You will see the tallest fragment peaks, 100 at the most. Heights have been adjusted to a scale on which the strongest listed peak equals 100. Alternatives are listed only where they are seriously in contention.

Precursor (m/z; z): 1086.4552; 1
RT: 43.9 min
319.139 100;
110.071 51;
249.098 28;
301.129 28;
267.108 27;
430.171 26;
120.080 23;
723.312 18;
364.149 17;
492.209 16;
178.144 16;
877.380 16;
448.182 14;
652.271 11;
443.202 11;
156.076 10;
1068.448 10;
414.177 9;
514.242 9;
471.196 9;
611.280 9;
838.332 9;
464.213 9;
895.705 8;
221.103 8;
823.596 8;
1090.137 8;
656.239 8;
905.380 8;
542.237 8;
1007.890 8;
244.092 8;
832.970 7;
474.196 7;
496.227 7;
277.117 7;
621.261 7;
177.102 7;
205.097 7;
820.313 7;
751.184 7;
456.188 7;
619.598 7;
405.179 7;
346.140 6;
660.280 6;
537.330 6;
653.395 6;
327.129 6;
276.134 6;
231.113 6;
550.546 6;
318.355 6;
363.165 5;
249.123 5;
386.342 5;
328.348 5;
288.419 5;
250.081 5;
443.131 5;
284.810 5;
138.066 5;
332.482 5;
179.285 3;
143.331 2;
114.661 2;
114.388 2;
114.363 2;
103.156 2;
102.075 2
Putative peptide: FTDAGFEHY - confident, 99%
Bonds covered: 7 of 8 | Neutral mass: 1085.448 Da | Order not shown by the fragments: F1-T2
Marked peaks:
- 319.139: y2
- 110.071: immonium H
- 249.098: internal EH-18
- 301.129: y2-18
- 267.108: internal EH
- 430.171: y3-18
- 120.080: immonium F
- 723.312: y6
- 364.149: b3
- 492.209: b5
- 877.380: a8
- 448.182: y3
- 652.271: y5
- 1068.448: precursor-18
- 414.177: internal FEH
- 471.196: internal GFEH
- 838.332: y7
- 464.213: a5
- 905.380: b8
- 244.092: internal DAG
- 474.196: b5-18
- 277.117: internal FE
- 621.261: b6-18
- 177.102: internal GF-28
- 205.097: internal GF
- 405.179: internal AGFE
- 276.134: internal AGF
- 249.123: b2

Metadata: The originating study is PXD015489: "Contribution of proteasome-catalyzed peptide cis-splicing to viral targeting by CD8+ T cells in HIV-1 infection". The sample under study is from Homo sapiens. Sample conditions: strain: C8166; material: T cell line cells; treatment: HIV-1 IIIB infection; extract: HLA class I-bound peptides (W6/32 immunoprecipitation). There was no protease digestion in this experiment. Spectrometer: Orbitrap Fusion Lumos.